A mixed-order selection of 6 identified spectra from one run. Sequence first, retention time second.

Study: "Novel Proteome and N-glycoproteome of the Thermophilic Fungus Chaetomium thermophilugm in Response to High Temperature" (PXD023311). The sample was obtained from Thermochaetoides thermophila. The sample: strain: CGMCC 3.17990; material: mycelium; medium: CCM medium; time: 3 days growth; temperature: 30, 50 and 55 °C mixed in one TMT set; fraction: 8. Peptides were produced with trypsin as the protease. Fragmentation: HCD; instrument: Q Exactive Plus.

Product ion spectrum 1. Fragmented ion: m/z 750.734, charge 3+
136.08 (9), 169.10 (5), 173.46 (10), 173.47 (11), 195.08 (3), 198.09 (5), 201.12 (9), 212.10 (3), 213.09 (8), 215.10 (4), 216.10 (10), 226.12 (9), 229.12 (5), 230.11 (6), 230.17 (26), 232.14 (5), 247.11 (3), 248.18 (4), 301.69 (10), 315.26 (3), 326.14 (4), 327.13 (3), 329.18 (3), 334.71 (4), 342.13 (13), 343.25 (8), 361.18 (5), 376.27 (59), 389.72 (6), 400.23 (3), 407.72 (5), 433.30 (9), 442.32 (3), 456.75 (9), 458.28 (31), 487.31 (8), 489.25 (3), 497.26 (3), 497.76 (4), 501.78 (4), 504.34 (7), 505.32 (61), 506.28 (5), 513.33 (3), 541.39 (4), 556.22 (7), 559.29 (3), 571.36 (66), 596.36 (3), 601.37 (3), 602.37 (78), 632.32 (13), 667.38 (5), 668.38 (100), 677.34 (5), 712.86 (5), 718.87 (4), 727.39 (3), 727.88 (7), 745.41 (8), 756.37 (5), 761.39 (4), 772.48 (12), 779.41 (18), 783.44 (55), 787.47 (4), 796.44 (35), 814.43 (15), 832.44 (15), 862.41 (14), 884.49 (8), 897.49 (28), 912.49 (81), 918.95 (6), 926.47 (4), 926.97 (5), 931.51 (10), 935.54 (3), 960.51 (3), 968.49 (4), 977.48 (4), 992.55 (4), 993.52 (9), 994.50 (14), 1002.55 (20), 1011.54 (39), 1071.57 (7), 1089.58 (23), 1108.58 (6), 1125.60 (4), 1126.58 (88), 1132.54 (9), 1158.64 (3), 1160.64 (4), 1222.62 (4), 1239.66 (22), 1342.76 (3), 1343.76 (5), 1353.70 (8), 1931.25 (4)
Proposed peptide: [TMT6plex]-IDLPDEVDLNTQYEK[TMT6plex]
How sure: confident
Assigned peaks: 136.08: imm Y, 198.09: internal-NT-18, 201.12: internal-DL-28, 212.10: internal-TQ-18, 213.09: internal-PD, 215.10: internal-VD, 216.10: internal-NT, 229.12: internal-DL, 230.11: internal-TQ, 230.17: whole tag, 315.26: a1, 329.18: internal-LNT, 342.13: internal-PDE, 343.25: b1, 376.27: y1, 389.72: y4-18^2, 458.28: b2, 487.31: y2-18, 497.26: y6-18^2, 497.76: y6-17^2, 505.32: y2, 556.22: internal-PDEVD, 571.36: b3, 668.38: y3, 779.41: y4-17, 783.44: b5, 796.44: y4, 884.49: a6, 897.49: y5, 912.49: b6, 993.52: y6-18, 994.50: y6-17, 1108.58: b8-18, 1125.60: prec^2, 1126.58: b8, 1222.62: y8-17, 1239.66: b9, 1353.70: b10
Elution time: 28.0 minutes

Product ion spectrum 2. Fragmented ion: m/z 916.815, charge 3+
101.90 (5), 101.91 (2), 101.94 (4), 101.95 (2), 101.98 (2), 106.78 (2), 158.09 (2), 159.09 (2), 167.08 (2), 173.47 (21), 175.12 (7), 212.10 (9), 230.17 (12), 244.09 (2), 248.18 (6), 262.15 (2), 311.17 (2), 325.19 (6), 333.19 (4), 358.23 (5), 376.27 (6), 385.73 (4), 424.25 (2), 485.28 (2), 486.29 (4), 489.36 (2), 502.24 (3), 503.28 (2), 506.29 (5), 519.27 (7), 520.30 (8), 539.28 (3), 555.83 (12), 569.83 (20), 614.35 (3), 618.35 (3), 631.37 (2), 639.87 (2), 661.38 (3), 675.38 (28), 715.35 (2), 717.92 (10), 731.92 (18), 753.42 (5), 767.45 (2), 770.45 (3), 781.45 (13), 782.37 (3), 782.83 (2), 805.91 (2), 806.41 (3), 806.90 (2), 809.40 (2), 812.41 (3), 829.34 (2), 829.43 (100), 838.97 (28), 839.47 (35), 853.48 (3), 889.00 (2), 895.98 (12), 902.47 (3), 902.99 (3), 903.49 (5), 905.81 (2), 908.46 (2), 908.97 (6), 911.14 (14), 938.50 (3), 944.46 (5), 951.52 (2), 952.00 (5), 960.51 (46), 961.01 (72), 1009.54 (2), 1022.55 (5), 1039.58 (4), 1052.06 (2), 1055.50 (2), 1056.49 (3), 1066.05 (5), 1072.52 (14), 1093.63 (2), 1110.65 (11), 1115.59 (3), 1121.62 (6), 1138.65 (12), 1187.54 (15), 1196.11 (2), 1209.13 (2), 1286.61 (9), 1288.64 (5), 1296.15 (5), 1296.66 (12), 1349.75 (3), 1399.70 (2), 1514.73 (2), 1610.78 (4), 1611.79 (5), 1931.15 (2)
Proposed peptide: [TMT6plex]-QQQRPTAVPNLVDQDPNVWASR
How sure: confident
Assigned peaks: 158.09: y1-17, 159.09: imm W, 175.12: y1, 212.10: internal-PN, 230.17: whole tag, 244.09: internal-DQ, 262.15: y2, 311.17: internal-VPN, 325.19: internal-PNL, 333.19: y3, 358.23: b1, 385.73: b4^2, 424.25: internal-VPNL, 486.29: b2, 502.24: y4-17, 519.27: y4, 520.30: b7^2, 539.28: internal-PNLVD, 569.83: b8^2, 614.35: b3, 618.35: b9^2, 675.38: b10^2, 715.35: y6-17, 731.92: b11^2, 753.42: b4-17, 770.45: b4, 781.45: b12^2, 812.41: y7-17, 829.43: y7, 838.97: b13^2, 839.47: b13^2 isotope, 902.99: b14^2, 903.49: b14^2 isotope, 911.14: prec-17^3, 944.46: y8, 951.52: b6-17, 952.00: b15-17^2, 960.51: b15^2, 961.01: b15^2 isotope, 1022.55: b7-17, 1039.58: b7, 1055.50: y9-17, 1066.05: b17^2, 1072.52: y9, 1110.65: a8, 1115.59: b18^2, 1121.62: b8-17, 1138.65: b8, 1187.54: y10, 1196.11: y21^2, 1286.61: y11, 1349.75: b10, 1399.70: y12, 1610.78: y14, 1611.79: y14 isotope
Elution time: 21.8 minutes

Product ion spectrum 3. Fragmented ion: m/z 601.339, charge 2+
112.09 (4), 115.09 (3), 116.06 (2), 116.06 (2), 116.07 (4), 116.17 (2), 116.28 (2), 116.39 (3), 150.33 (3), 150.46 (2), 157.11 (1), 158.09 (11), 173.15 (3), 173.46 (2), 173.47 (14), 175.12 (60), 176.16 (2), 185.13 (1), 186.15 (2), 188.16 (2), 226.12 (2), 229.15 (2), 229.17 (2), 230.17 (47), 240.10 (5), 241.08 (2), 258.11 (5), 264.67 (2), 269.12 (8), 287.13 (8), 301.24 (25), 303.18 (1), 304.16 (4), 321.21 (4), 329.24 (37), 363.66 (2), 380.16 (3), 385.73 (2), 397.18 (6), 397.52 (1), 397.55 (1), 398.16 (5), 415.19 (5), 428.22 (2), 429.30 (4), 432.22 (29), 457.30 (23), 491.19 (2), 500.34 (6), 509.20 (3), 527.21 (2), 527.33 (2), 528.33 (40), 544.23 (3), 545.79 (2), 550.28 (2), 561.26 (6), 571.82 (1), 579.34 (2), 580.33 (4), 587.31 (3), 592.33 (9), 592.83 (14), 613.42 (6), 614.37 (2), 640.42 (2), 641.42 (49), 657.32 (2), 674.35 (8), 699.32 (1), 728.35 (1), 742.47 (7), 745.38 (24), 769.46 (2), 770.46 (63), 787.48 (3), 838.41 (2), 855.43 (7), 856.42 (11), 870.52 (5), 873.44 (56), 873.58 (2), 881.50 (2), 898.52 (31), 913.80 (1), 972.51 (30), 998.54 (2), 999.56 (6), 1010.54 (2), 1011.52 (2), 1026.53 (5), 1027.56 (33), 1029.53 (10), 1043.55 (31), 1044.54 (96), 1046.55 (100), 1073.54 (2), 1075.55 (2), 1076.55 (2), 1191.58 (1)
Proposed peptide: [TMT6plex]-VQALEQER
How sure: confident
Assigned peaks: 112.09: imm R-17, 157.11: y1-18, 158.09: y1-17, 175.12: y1, 185.13: internal-AL, 230.17: whole tag, 240.10: internal-EQ-18, 258.11: internal-EQ, 287.13: y2-17, 301.24: a1, 304.16: y2, 329.24: b1, 415.19: y3-17, 428.22: y7-18^2, 429.30: a2, 432.22: y3, 457.30: b2, 500.34: a3, 528.33: b3, 544.23: y4-17, 561.26: y4, 592.33: prec-18^2, 613.42: a4, 641.42: b4, 657.32: y5-17, 674.35: y5, 728.35: y6-17, 742.47: a5, 745.38: y6, 770.46: b5, 855.43: y7-18, 856.42: y7-17, 870.52: a6, 873.44: y7, 898.52: b6, 999.56: a7, 1010.54: b7-17, 1027.56: b7
Elution time: 14.6 minutes

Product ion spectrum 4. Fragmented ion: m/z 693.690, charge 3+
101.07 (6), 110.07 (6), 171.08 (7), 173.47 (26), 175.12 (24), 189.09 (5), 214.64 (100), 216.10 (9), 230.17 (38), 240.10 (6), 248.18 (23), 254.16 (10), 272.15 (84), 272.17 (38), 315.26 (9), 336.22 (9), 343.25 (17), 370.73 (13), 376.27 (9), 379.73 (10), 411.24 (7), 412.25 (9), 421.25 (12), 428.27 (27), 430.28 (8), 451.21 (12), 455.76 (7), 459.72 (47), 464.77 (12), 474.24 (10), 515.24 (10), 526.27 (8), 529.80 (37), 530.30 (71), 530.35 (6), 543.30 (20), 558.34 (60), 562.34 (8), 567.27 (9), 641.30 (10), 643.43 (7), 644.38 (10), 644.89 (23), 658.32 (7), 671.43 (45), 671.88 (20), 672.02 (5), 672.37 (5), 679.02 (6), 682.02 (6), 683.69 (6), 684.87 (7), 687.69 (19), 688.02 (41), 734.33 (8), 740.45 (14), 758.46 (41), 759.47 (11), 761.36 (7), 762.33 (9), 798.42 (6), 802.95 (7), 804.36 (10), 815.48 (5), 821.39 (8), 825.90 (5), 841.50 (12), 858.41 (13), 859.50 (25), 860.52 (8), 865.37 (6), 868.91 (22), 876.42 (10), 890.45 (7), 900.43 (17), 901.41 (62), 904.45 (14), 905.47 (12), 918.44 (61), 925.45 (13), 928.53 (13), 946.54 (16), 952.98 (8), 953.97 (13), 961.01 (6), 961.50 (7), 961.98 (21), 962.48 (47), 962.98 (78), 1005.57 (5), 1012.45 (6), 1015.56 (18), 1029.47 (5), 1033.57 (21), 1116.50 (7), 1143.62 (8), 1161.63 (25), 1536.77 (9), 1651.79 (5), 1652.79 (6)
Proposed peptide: [TMT6plex]-LSQLSTSSQPYDDRPR
How sure: confident
Assigned peaks: 101.07: imm Q, 171.08: internal-ST-18, 175.12: y1, 189.09: internal-ST, 214.64: y3^2, 216.10: internal-SQ, 230.17: whole tag, 254.16: y2-18, 272.15: y4^2, 272.17: y2, 315.26: a1, 343.25: b1, 411.24: y3-17, 428.27: y3, 430.28: b2, 451.21: y7-17^2, 459.72: y7^2, 515.24: y8-17^2, 526.27: y4-17, 530.35: a3, 543.30: y4, 558.34: b3, 567.27: y9^2, 641.30: y5-17, 643.43: a4, 658.32: y5, 671.43: b4, 687.69: prec-18^3, 688.02: prec-17^3, 740.45: b5-18, 758.46: b5, 761.36: y13^2, 804.36: y6-17, 821.39: y6, 841.50: b6-18, 859.50: b6, 868.91: y15^2, 900.43: y7-18, 901.41: y7-17, 904.45: b14^2, 918.44: y7, 928.53: b7-18, 946.54: b7, 952.98: b15^2, 1005.57: a8, 1015.56: b8-18, 1029.47: y8-17, 1033.57: b8, 1116.50: y9-17, 1143.62: b9-18, 1161.63: b9, 1536.77: b12, 1651.79: b13, 1652.79: b13 isotope
Elution time: 15.7 minutes

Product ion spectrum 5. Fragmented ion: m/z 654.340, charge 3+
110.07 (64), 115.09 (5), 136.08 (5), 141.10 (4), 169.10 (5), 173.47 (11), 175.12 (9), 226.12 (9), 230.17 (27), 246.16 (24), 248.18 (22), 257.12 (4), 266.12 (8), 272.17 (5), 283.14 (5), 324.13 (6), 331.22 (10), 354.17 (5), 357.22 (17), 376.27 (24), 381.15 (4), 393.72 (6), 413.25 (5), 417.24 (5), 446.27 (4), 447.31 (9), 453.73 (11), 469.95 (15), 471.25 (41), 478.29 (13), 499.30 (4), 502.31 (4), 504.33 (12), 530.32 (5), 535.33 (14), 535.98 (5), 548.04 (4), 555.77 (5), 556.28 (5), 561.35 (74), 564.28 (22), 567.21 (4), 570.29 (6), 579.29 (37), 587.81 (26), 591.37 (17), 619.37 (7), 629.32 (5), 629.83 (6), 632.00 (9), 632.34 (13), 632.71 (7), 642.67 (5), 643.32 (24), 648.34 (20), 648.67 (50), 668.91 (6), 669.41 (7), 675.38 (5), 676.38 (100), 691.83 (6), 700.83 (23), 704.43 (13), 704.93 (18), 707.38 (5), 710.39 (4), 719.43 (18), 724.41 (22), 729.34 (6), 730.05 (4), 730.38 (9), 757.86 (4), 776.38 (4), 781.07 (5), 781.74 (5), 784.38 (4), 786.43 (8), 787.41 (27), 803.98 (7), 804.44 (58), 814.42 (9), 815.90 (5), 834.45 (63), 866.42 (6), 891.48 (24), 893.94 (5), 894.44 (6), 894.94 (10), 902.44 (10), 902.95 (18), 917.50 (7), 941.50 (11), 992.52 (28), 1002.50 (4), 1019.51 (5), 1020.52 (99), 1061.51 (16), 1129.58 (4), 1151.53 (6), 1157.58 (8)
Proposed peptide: [TMT6plex]-TFLQDGEHQDGGAK[TMT6plex]
How sure: confident
Assigned peaks: 110.07: imm H, 230.17: whole tag, 266.12: internal-HQ, 324.13: internal-GEH, 331.22: b1, 376.27: y1, 381.15: internal-HQD, 393.72: y6-18^2, 447.31: y2, 471.25: y7^2, 478.29: b2, 504.33: y3, 555.77: y9-17^2, 561.35: y4, 564.28: y9^2, 570.29: b8-18^2, 579.29: b8^2, 591.37: b3, 643.32: b9^2, 648.34: prec-18^3, 648.67: prec-17^3, 676.38: y5, 691.83: b10-18^2, 700.83: b10^2, 719.43: b4, 729.34: b11^2, 757.86: b12^2, 786.43: y6-18, 787.41: y6-17, 804.44: y6, 815.90: y13^2, 834.45: b5, 891.48: b6, 941.50: y7, 992.52: a7, 1002.50: b7-18, 1020.52: b7, 1129.58: a8, 1157.58: b8
Elution time: 15.4 minutes

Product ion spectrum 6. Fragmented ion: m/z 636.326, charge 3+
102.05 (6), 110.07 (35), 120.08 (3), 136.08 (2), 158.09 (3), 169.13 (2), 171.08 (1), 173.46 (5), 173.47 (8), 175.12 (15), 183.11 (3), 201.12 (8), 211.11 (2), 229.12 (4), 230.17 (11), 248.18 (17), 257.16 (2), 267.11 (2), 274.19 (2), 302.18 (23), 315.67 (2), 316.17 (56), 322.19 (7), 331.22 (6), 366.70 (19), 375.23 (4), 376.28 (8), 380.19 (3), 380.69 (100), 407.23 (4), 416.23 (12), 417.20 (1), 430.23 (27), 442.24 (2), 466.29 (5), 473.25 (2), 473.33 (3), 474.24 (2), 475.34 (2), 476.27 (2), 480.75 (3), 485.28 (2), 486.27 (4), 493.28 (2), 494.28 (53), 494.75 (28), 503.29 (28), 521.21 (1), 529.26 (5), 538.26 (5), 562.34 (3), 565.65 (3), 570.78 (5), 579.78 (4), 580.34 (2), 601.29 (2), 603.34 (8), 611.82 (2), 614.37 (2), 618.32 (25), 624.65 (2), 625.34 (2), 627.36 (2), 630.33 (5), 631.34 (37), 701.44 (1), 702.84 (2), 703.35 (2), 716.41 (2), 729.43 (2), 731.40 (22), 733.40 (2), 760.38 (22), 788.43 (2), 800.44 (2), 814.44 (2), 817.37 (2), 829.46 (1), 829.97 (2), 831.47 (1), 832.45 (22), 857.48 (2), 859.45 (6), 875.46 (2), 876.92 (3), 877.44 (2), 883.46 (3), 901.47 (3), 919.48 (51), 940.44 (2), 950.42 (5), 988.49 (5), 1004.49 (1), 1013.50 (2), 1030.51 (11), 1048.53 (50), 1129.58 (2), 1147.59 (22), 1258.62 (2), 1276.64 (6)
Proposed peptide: [TMT6plex]-TYHEVESTLDQTVR
How sure: confident
Assigned peaks: 102.05: imm E, 110.07: imm H, 136.08: imm Y, 158.09: y1-17, 175.12: y1, 183.11: internal-TV-18, 201.12: internal-TV, 211.11: internal-EV-18, 229.12: internal-EV, 230.17: whole tag, 257.16: y2-17, 267.11: internal-HE, 274.19: y2, 316.17: b3^2, 331.22: b1, 375.23: y3, 380.69: b4^2, 417.20: internal-VEST, 430.23: b5^2, 466.29: a2, 476.27: b2-18, 485.28: y4-18, 486.27: y4-17, 494.28: b2, 494.75: b6^2, 503.29: y4, 529.26: b7-18^2, 538.26: b7^2, 579.78: b8-18^2, 601.29: y5-17, 603.34: a3, 618.32: y5, 630.33: prec-18^3, 631.34: b3, 702.84: b10^2, 703.35: b10^2 isotope, 731.40: y6, 760.38: b4, 814.44: y7-18, 832.45: y7, 859.45: b5, 901.47: y8-18, 919.48: y8, 988.49: b6, 1030.51: y9-18, 1048.53: y9, 1129.58: y10-18, 1147.59: y10, 1258.62: y11-18, 1276.64: y11
Elution time: 18.9 minutes